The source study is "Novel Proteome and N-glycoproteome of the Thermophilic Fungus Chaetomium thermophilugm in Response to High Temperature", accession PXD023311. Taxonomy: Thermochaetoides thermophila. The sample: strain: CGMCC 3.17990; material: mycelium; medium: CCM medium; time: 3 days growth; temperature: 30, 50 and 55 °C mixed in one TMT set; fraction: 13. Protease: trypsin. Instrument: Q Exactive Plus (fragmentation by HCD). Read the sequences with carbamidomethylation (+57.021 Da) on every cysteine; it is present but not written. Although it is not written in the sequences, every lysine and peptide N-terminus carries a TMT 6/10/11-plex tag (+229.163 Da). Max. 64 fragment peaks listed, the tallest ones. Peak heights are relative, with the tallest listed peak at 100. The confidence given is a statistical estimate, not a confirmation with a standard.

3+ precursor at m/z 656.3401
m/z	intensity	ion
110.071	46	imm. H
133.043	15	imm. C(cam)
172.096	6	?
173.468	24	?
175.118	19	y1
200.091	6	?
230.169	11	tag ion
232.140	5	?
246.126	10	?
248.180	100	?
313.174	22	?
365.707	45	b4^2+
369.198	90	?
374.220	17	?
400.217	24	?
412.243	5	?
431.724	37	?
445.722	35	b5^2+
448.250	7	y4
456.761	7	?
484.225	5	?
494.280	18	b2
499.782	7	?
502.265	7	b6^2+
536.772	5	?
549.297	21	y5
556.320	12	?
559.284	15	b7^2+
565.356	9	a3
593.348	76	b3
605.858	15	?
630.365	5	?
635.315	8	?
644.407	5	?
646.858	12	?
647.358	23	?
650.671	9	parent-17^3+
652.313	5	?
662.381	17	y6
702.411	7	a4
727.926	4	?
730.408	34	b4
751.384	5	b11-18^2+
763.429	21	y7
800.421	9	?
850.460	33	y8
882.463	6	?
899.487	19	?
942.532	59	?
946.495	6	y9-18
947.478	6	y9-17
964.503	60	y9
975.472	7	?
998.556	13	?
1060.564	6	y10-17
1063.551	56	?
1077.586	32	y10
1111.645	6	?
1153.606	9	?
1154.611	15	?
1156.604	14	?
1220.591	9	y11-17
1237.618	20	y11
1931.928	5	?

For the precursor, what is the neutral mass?
The neutral mass is 1965.998 Da, from (m/z − 1.00728) × 3.

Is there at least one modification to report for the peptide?
No, nothing to report.

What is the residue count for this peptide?
The peptide has 15 residues.

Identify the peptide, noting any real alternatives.
#1 TYVHCLNSTLTATTR (confidence 0.90)

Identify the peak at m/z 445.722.
That's b5^2+ at m/z 445.722, in other words the first 5 residues (TYVHC), charge 2+.